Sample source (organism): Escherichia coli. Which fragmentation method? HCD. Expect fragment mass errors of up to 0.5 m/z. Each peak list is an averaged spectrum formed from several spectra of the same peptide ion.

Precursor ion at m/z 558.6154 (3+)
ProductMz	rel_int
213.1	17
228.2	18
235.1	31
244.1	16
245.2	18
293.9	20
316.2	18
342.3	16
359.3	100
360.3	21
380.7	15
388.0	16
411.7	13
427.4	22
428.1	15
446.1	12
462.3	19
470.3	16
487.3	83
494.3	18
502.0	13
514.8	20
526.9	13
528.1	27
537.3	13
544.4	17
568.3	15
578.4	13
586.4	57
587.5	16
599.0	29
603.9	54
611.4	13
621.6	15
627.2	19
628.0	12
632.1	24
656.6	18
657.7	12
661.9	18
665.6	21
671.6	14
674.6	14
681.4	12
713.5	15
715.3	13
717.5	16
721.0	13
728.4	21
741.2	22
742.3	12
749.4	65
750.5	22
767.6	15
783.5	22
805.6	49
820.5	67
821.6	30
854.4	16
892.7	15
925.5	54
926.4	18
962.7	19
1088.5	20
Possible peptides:
1) ALGPEPM[+15.9949]AAAYVQPSR | 99%
Modified residues: oxidation on M7
Elemental formula: C73H116N20O23S
Theoretical neutral mass: 1672.8243 Da
Bond coverage: 8 of 15
Labelled peaks:
* 359.3 = y_3
* 487.3 = y_4
* 586.4 = y_5
* 293.9 = y_5^2+
* 749.4 = y_6
* 820.5 = y_7
* 962.7 = y_9
* 603.9 = y_11^2+
* 783.5 = b_8
* 854.4 = b_9
* 925.5 = b_10
* 1088.5 = b_11
* 245.2 = y_2-NH3
* 342.3 = y_3-NH3
* 470.3 = y_4-NH3
* 537.3 = a_6
* 360.3 = y_3 iso1
* 587.5 = y_5 iso1
* 821.6 = y_7 iso1
* 926.4 = b_10 iso1